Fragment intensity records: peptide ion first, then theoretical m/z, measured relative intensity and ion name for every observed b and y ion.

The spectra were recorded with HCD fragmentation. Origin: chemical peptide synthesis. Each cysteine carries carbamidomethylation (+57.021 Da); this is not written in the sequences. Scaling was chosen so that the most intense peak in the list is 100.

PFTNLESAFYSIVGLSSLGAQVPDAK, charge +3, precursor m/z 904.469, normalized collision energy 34
147.113 6 y1
218.150 25 y2
245.128 3 b2
329.182 2 y6++
333.177 3 y3
346.176 4 b3
430.230 100 y4
460.219 6 b4
529.298 14 y5
573.303 7 b5
657.357 6 y6
702.346 12 b6
728.394 9 y7
785.415 38 y8
789.378 2 b7
860.415 14 b8
898.499 7 y9
985.531 12 y10
1007.483 20 b9
1072.563 14 y11
1170.547 5 b10
1185.647 3 y12
1242.669 9 y13
1257.579 11 b11
1341.737 5 y14
1370.663 3 b12
1526.753 5 b14

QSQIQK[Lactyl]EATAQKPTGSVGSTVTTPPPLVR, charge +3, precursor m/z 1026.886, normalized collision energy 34
175.119 21 y1
216.098 14 b2
291.192 4 y5++
339.719 8 y6++
344.156 27 b3
457.241 16 b4
484.324 4 y4
490.300 3 y9++
581.377 17 y5
585.299 5 b5
678.430 100 y6
779.477 27 y7
785.415 4 b6
880.525 70 y8
897.510 9 y18++
914.458 3 b7
979.594 26 y9
985.495 3 b8
997.057 4 y20++
1047.581 4 y21++
1080.641 13 y10
1083.100 4 y22++
1147.621 8 y23++
1167.673 14 y11
1224.695 48 y12
1247.679 6 y24++
1285.638 4 b11
1311.708 6 y25++
1323.763 12 y13
1368.250 4 y26++
1410.795 6 y14
1467.817 7 y15
1568.864 3 y16
1665.917 58 y17
1794.012 4 y18

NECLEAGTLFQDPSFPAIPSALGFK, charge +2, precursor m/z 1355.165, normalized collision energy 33
147.113 8 y1
244.093 11 b2
294.181 5 y2
351.203 15 y3
404.123 23 b3
464.287 7 y4
517.208 7 b4
535.324 8 y5
622.356 3 y6
646.250 5 b5
717.287 4 b6
719.409 100 y7
832.493 9 y8
875.356 3 b8
1000.583 31 y10
1147.651 6 y11
1234.683 4 y12
1331.736 22 y13
1446.763 3 y14
1721.890 3 y16

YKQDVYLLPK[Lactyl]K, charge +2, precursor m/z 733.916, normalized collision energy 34
147.113 20 y1
292.166 16 b2
347.229 10 y2
420.224 11 b3
444.282 100 y3
535.251 5 b4
557.366 16 y4
634.320 5 b5
652.385 7 y10++
670.450 6 y5
833.513 11 y6
910.467 6 b7
932.582 6 y7
1023.551 8 b8
1047.609 13 y8
1175.667 18 y9

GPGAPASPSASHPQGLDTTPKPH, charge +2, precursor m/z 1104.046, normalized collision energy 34
156.077 20 y1
212.103 15 b3
253.130 100 y2
283.140 16 b4
478.277 23 y4
680.373 20 y6
722.347 11 b9
795.400 12 y7
962.979 23 y19++
1017.475 37 b12
1190.616 50 y11
1669.829 22 y16